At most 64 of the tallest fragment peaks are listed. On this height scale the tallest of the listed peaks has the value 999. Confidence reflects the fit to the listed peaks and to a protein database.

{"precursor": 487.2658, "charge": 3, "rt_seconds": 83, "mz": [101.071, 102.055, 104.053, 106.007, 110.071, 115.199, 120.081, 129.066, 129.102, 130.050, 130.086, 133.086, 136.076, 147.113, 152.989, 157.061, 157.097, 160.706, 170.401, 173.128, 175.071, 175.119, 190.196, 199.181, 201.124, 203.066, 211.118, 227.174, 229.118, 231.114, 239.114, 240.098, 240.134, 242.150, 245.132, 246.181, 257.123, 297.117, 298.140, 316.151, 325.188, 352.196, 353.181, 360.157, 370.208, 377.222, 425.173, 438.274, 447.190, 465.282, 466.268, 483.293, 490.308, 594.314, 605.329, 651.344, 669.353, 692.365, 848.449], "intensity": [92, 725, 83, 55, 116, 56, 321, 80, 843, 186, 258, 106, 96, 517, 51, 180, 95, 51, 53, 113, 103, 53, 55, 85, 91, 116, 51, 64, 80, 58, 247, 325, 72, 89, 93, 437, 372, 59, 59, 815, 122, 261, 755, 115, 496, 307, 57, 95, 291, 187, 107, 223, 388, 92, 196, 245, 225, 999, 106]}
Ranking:
#1 QQLIEGVSDLMVK [99%]
Mods: none; Chemical formula: C63H110N16O21S; Theoretical neutral mass: 1458.7752 Da; Explained intensity: 84%; Cleavages seen: 11 of 12; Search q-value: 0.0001; Observed mass: 1458.776 Da; Stretches of unproven order: none
Fragment annotation:
a1: 101.071
E immonium: 102.055
M immonium: 104.053
y1-H2O: 129.102
y1-NH3: 130.086
y1: 147.113
int(GV): 157.097
int(SD-CO): 175.071
int(LI-CO): 199.181
int(DL-CO): 201.124
int(SD): 203.066
int(LI): 227.174
int(DL): 229.118
int(MV): 231.114
b2-H2O: 239.114
b2-NH3: 240.098
int(QL): 242.150
int(LM): 245.132
y2: 246.181
b2: 257.123
int(SDL-H2O): 298.140
int(SDL): 316.151
b3-H2O: 352.196
b3-NH3: 353.181
int(DLM): 360.157
b3: 370.208
y3: 377.222
int(SDLM): 447.190
b4-H2O: 465.282
b4-NH3: 466.268
b4: 483.293
y4: 490.308
b5-H2O: 594.314
y5: 605.329
b6-H2O: 651.344
b6: 669.353
y6: 692.365
y8: 848.449

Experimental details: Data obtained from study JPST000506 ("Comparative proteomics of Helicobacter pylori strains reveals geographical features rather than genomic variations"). Recorded for this sample: organism: Helicobacter pylori. Protein digestion was performed with trypsin.